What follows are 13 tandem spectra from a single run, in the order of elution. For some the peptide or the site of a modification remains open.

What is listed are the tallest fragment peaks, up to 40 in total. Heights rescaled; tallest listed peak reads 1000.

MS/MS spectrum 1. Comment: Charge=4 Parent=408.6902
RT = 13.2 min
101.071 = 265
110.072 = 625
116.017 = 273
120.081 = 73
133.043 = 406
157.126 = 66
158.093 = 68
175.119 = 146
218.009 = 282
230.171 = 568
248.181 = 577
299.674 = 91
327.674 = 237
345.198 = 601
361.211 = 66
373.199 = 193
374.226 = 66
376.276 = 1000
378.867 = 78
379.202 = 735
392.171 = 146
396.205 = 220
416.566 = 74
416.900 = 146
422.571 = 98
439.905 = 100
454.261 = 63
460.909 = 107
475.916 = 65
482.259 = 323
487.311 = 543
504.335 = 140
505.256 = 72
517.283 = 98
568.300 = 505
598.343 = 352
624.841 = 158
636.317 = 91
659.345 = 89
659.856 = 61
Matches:
1. (+229.16)-GSFDHGC(+57.02)HIC(+57.02)GR: 0.90
Modified residues: a TMT 6/10/11-plex tag on the N-terminus, carbamidomethylation on C7 and carbamidomethylation on C10; Intensity explained: 23%; Observed mass: 1630.732 Da; Order not fixed by the main ion series: G1-S2, F3-D4, H5-H8, C10-G11
Fragment assignments: 110.072 immonium H | 120.081 immonium F | 133.043 immonium C(cam) | 158.093 y1-NH3 | 175.119 y1 | 230.171 whole tag | 374.226 b2 | 392.171 y3 | 505.256 y4 | 636.317 b4

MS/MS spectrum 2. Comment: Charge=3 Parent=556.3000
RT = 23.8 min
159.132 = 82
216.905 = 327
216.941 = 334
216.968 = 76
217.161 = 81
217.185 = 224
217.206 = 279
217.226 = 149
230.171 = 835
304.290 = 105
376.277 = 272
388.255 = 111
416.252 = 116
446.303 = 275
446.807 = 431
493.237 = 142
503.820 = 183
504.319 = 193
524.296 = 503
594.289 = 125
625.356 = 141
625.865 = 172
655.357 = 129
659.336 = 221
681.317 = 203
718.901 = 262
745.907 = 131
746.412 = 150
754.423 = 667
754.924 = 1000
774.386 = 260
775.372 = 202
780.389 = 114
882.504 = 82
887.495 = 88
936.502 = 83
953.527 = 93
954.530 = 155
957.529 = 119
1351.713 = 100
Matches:
1. (+229.16)-ATSPSTLVSTGSSSR: 0.90
Modified residues: a TMT 6/10/11-plex tag on the N-terminus; Intensity explained: 18%; Observed mass: 1665.878 Da; Order not fixed by the main ion series: A1-L7, G11-R15
Fragment assignments: 230.171 whole tag | 493.237 y5 | 594.289 y6 | 655.357 b5-H2O | 681.317 y7 | 780.389 y8 | 887.495 b7

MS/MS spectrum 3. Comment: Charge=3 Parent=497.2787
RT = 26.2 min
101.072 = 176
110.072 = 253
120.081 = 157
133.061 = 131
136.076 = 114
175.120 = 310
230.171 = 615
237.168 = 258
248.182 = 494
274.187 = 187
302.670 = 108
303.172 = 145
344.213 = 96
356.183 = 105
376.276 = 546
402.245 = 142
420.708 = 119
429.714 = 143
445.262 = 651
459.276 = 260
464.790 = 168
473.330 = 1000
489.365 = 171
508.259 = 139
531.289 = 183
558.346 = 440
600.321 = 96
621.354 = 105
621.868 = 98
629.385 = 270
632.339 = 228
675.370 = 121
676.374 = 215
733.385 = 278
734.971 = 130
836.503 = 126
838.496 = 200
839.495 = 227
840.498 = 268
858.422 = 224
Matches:
1. (+229.16)-NTLAQTTENLR: 0.99
Modified residues: a TMT 6/10/11-plex tag on the N-terminus; Intensity explained: 35%; Observed mass: 1488.814 Da; Order not fixed by the main ion series: N9-L10
Fragment assignments: 101.072 immonium Q | 175.120 y1 | 230.171 whole tag | 344.213 b1 | 402.245 y3 | 445.262 b2 | 531.289 y4 | 558.346 b3 | 629.385 b4 | 632.339 y5 | 733.385 y6

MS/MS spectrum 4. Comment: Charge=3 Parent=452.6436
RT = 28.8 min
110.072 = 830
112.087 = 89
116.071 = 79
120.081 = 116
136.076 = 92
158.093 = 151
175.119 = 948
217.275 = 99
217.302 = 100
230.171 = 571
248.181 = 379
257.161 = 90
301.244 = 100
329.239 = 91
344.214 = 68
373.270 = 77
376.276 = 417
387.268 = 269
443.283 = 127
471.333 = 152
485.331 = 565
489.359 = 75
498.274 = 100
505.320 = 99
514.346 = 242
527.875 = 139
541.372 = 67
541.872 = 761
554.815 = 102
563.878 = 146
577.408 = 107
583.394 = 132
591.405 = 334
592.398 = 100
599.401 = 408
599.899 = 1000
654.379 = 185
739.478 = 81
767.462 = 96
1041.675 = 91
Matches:
1. (+229.16)-VSK(+229.16)PVLVR: 0.99
Modified residues: a TMT 6/10/11-plex tag on the N-terminus and a TMT 6/10/11-plex tag on K3; Intensity explained: 45%; Observed mass: 1354.909 Da; Order not fixed by the main ion series: S2-K3, P4-V5
Fragment assignments: 112.087 immonium R-NH3 | 158.093 y1-NH3 | 175.119 y1 | 230.171 whole tag | 257.161 y2-NH3 | 301.244 a1 | 329.239 b1 | 387.268 y3 | 485.331 b5++ | 514.346 y7++ | 541.872 b6++ | 583.394 y5 | 591.405 b7++

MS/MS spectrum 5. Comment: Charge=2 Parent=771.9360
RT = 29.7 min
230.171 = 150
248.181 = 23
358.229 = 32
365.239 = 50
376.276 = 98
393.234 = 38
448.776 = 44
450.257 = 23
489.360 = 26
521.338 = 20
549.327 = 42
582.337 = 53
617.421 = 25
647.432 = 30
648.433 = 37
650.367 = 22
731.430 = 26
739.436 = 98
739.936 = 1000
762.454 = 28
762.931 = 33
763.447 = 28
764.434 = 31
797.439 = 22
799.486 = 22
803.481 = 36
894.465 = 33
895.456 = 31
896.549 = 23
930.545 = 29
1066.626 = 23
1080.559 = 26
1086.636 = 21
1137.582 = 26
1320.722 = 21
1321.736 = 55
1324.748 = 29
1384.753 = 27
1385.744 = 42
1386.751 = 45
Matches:
1. (+229.16)-YGVTM(+15.99)EQIK(+229.16): 0.99
Modified residues: a TMT 6/10/11-plex tag on the N-terminus, oxidation on M5 and a TMT 6/10/11-plex tag on K9; Intensity explained: 64%; Observed mass: 1541.857 Da; Order not fixed by the main ion series: M5-E6
Fragment assignments: 230.171 whole tag | 365.239 a1 | 376.276 y1 | 393.234 b1 | 450.257 b2 | 489.360 y2 | 521.338 a3 | 549.327 b3 | 617.421 y3 | 650.367 b4 | 739.936 precursor-CH4SO++ | 762.931 precursor-H2O++ | 930.545 y6-CH4SO | 1086.636 y8-CH4SO

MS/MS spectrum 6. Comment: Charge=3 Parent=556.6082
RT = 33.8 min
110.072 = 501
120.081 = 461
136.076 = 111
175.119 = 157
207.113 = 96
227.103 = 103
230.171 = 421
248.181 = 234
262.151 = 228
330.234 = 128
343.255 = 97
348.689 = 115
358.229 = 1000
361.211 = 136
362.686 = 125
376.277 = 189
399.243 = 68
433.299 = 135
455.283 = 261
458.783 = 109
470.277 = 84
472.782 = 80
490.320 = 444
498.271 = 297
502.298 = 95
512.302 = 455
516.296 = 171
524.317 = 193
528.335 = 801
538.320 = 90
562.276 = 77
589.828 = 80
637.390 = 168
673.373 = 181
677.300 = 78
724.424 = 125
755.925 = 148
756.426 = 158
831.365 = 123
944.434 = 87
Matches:
1. (+229.16)-MHPELGSFYDSR: 0.99
Modified residues: a TMT 6/10/11-plex tag on the N-terminus; Intensity explained: 31%; Observed mass: 1666.803 Da; Order not fixed by the main ion series: P3-E4, G6-D10
Fragment assignments: 110.072 immonium H | 120.081 immonium F | 136.076 immonium Y | 175.119 y1 | 230.171 whole tag | 262.151 y2 | 361.211 b1 | 362.686 b4++ | 470.277 a2 | 498.271 b2 | 831.365 y7

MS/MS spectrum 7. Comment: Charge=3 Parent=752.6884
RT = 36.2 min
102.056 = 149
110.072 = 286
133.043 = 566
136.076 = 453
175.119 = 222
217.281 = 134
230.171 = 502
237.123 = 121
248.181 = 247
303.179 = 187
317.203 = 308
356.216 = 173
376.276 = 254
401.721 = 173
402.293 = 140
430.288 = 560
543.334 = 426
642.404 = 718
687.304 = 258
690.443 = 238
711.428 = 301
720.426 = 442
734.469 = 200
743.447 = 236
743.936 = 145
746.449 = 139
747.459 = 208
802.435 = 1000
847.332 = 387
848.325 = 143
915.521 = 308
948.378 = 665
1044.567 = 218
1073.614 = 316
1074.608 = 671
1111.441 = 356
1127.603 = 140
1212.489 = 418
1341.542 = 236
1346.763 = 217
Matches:
1. (+229.16)-IAEVC(+57.02)IETYTC(+57.02)SC(+57.02)HQR: 0.99
Modified residues: a TMT 6/10/11-plex tag on the N-terminus, carbamidomethylation on C5, carbamidomethylation on C11 and carbamidomethylation on C13; Intensity explained: 58%; Observed mass: 2255.043 Da; Order not fixed by the main ion series: I1-E3, S12-H14
Fragment assignments: 102.056 immonium E | 110.072 immonium H | 133.043 immonium C(cam) | 136.076 immonium Y | 175.119 y1 | 230.171 whole tag | 303.179 y2 | 543.334 b3 | 642.404 b4 | 687.304 y5 | 802.435 b5 | 847.332 y6 | 915.521 b6 | 948.378 y7 | 1044.567 b7 | 1111.441 y8 | 1127.603 b8-H2O | 1212.489 y9 | 1341.542 y10

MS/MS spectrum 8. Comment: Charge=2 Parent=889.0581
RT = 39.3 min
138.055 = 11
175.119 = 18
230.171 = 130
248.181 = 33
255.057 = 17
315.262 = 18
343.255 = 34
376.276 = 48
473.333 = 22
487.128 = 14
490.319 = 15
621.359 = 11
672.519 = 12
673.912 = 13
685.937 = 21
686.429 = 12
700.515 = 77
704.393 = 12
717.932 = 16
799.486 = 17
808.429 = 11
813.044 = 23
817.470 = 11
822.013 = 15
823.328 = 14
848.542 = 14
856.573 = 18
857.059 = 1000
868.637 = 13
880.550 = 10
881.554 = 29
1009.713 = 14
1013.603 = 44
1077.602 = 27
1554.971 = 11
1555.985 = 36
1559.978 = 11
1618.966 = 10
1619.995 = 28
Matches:
1. (+229.16)-IK(+229.16)PVLM(+15.99)MNK(+229.16): 0.90
Modified residues: a TMT 6/10/11-plex tag on the N-terminus, a TMT 6/10/11-plex tag on K2, oxidation on M6 and a TMT 6/10/11-plex tag on K9; Intensity explained: 79%; Observed mass: 1776.102 Da; Order not fixed by the main ion series: P3-L5
Fragment assignments: 230.171 whole tag | 315.262 a1 | 343.255 b1 | 376.276 y1 | 490.319 y2 | 621.359 y3 | 672.519 a2 | 685.937 y8-CH4SO++ | 700.515 b2 | 704.393 y4-CH4SO | 717.932 y8++ | 857.059 precursor-CH4SO++ | 880.550 precursor-NH3++ | 1009.713 b5 | 1013.603 y7-CH4SO | 1077.602 y7

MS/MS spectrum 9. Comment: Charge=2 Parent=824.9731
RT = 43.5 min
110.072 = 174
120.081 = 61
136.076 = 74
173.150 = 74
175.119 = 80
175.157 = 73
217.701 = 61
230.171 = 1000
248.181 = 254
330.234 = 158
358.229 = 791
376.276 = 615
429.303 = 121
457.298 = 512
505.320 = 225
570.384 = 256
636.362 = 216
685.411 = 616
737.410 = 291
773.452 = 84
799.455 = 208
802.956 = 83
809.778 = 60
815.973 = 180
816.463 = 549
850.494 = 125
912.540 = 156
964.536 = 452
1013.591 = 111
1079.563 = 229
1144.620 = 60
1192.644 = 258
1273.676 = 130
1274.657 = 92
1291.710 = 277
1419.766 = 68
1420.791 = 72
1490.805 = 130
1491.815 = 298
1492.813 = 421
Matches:
1. (+229.16)-QVLDNLTMEK(+229.16): 0.99
Modified residues: a TMT 6/10/11-plex tag on the N-terminus and a TMT 6/10/11-plex tag on K10; Intensity explained: 78%; Observed mass: 1647.932 Da; Order not fixed by the main ion series: none
Fragment assignments: 230.171 whole tag | 330.234 a1 | 358.229 b1 | 376.276 y1 | 429.303 a2 | 457.298 b2 | 505.320 y2 | 570.384 b3 | 636.362 y3 | 685.411 b4 | 737.410 y4 | 799.455 b5 | 815.973 precursor-H2O++ | 816.463 precursor-NH3++ | 850.494 y5 | 912.540 b6 | 964.536 y6 | 1013.591 b7 | 1079.563 y7 | 1144.620 b8 | 1192.644 y8 | 1273.676 b9 | 1291.710 y9

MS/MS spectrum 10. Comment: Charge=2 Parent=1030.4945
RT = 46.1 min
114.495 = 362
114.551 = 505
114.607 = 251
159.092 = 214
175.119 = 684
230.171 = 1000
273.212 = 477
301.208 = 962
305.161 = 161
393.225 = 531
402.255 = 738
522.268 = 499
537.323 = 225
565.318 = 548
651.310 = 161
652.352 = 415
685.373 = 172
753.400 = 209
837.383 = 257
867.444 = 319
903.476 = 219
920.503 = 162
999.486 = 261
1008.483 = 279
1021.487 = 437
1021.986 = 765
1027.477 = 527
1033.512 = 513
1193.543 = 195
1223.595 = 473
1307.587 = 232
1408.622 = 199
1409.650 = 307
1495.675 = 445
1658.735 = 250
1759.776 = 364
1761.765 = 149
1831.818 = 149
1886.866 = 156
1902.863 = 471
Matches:
1. (+229.16)-ATYSTNC(+57.02)PVWEEAFR: 0.99
Modified residues: a TMT 6/10/11-plex tag on the N-terminus and carbamidomethylation on C7; Intensity explained: 77%; Observed mass: 2058.974 Da; Order not fixed by the main ion series: P8-V9, A13-F14
Fragment assignments: 159.092 immonium W | 175.119 y1 | 230.171 whole tag | 273.212 a1 | 301.208 b1 | 305.161 y2-NH3 | 393.225 y3 | 402.255 b2 | 522.268 y4 | 537.323 a3 | 565.318 b3 | 651.310 y5 | 652.352 b4 | 753.400 b5 | 837.383 y6 | 867.444 b6 | 1021.487 precursor-H2O++ | 1021.986 precursor-NH3++ | 1027.477 b7 | 1033.512 y8 | 1193.543 y9 | 1223.595 b9 | 1307.587 y10 | 1408.622 y11 | 1495.675 y12 | 1658.735 y13 | 1759.776 y14

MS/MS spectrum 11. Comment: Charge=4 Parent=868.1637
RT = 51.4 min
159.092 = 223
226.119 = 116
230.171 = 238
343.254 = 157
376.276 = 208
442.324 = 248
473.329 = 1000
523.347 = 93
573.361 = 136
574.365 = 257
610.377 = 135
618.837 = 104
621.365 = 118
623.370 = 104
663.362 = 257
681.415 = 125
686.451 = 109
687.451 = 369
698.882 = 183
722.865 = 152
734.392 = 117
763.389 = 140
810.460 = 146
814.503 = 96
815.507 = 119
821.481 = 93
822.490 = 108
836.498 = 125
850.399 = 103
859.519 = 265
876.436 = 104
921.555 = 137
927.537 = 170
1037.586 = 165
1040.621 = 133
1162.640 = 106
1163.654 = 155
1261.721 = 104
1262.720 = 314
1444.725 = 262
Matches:
1. (+229.16)-VEM(+15.99)GTSSQNDVDMSWIPQETLNQIMQSR: 0.55
Observed mass: 3468.626 Da
Fragment assignments: 159.092 immonium W | 230.171 whole tag | 722.865 y12++ | 763.389 b5 | 876.436 y7 | 1444.725 y12
Likely also present: (+229.16)-LAPITSDPTEAAAVGAVEASFK(+229.16) [z=3] - 376.276 y1 | 523.347 y2 | 610.377 y3 | 681.415 y4 | 810.460 y5 | 927.537 b7 | 1037.586 y8

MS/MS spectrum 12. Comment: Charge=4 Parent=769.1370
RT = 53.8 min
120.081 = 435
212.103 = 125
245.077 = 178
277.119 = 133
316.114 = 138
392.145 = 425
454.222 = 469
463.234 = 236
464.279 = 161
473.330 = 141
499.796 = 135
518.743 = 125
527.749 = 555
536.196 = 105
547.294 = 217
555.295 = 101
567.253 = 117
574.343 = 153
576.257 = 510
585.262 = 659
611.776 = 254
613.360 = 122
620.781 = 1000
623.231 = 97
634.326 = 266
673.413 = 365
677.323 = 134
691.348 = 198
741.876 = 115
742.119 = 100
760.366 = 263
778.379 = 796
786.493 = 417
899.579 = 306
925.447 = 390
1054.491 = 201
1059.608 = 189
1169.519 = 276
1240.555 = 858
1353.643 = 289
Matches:
1. (+229.16)-GTSVVLIC(+57.02)PQDGMEAIPNPFVQQQDT: 0.60
Observed mass: 3072.519 Da
Fragment assignments: 120.081 immonium F | 574.343 b4 | 673.413 b5 | 786.493 b6 | 899.579 b7 | 1059.608 b8

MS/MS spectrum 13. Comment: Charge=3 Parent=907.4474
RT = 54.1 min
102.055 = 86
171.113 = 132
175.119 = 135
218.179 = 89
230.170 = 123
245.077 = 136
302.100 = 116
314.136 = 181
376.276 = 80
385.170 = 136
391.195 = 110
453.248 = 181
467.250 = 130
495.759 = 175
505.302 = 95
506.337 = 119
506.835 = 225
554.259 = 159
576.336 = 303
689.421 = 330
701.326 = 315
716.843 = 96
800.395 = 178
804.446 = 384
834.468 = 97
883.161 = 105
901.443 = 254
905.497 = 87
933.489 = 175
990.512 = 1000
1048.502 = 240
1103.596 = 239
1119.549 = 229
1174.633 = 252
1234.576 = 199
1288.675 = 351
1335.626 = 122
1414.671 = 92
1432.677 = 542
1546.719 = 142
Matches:
1. (+229.16)-AGFALDEGLANPTDAFTVFYSER: 0.90
Modified residues: a TMT 6/10/11-plex tag on the N-terminus; Intensity explained: 85%; Observed mass: 2719.320 Da; Order not fixed by the main ion series: A1-F3, S21-E22
Fragment assignments: 102.055 immonium E | 171.113 internal-GL | 175.119 y1 | 230.170 whole tag | 245.077 internal-DE | 302.100 internal-DEG | 314.136 internal-PTD | 385.170 internal-PTDA | 391.195 y3 | 505.302 b3 | 554.259 y4 | 576.336 b4 | 689.421 b5 | 701.326 y5 | 716.843 y12++ | 800.395 y6 | 804.446 b6 | 901.443 y7 | 905.497 a7 | 933.489 b7 | 990.512 b8 | 1048.502 y8 | 1103.596 b9 | 1119.549 y9 | 1174.633 b10 | 1234.576 y10 | 1288.675 b11 | 1335.626 y11 | 1414.671 y12-H2O | 1432.677 y12 | 1546.719 y13

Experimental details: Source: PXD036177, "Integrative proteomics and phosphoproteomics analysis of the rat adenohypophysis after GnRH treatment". This one is from Rattus norvegicus. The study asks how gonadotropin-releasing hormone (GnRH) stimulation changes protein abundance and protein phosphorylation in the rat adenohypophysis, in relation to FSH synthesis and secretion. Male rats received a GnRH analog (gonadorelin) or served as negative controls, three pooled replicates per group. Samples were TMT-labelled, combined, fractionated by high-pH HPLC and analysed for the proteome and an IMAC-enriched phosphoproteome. Recorded for this sample: material: adenohypophysis; multiplexed conditions: negative control and GnRH (gonadorelin) treated. The proteins had been digested by trypsin. Acquisition: HCD on Q Exactive HF.